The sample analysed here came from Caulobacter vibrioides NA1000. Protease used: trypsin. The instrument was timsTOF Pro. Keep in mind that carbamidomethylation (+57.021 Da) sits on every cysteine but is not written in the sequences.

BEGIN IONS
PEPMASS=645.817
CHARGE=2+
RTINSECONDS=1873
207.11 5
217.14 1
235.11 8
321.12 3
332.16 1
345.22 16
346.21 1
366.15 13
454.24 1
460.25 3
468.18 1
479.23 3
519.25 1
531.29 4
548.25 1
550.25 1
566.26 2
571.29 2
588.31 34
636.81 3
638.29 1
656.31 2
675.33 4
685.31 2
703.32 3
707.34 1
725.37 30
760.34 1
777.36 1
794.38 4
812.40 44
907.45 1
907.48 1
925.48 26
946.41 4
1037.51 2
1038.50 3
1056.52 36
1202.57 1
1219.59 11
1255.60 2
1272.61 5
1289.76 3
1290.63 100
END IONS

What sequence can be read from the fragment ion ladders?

The precursor m/z of 645.817 at charge 2+ translates to a neutral mass of 1289.619 Da.

Start at 19.018 (water plus a proton) and follow the y series from the C-terminus:
y ion 345.22: +326.20 = a gap of unknown composition
y ion 460.25: +115.03 = D
y ion 531.29: +71.04 = A
y ion 588.31: +57.02 = G
y ion 725.37: +137.06 = H
y ion 812.40: +87.03 = S
y ion 925.48: +113.08 = L/I
y ion 1056.52: +131.04 = M
y ion 1219.59: +163.07 = Y
Delta (MH+ - last y): 71.04 = A

The b series goes from the N-terminus, and its starting value is a proton (1.007):
b2 235.11: +234.10 = possibly A + Y, or F + S, or H + P (order not shown)
b3 366.15: +131.04 = M
b4 479.23: +113.08 = L/I
b5 566.26: +87.03 = S
b6 703.32: +137.06 = H
b7 760.34: +57.02 = G
b ion 946.41: +186.07 = possibly W, or A + D, or E + G (order not shown)
Last b ion to whole peptide (MH+, less water): 326.21 = a gap of unknown composition

Together the steps give AYMLSHGAD{326.20}, with each open stretch written as its mass. I and L are not distinguished.

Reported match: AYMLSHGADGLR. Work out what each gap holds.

The gap of 326.20 is GLR, calculated 326.207.
The peptide's calculated mass is 1289.619 Da.

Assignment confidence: 0.99
Explained peaks:
207.11	a2
235.11	b2
332.16	int MLS
345.22	y3
366.15	b3
454.24	y9-H2O(2+)
460.25	y4
479.23	b4
531.29	y5
548.25	b5-H2O
566.26	b5
571.29	y6-NH3
588.31	y6
636.81	parent-H2O(2+)
675.33	a6
685.31	b6-H2O
703.32	b6
725.37	y7
760.34	b7
812.40	y8
907.48	y9-H2O
925.48	y9
946.41	b9
1038.50	y10-H2O
1056.52	y10
1202.57	y11-NH3
1219.59	y11
1290.63	parent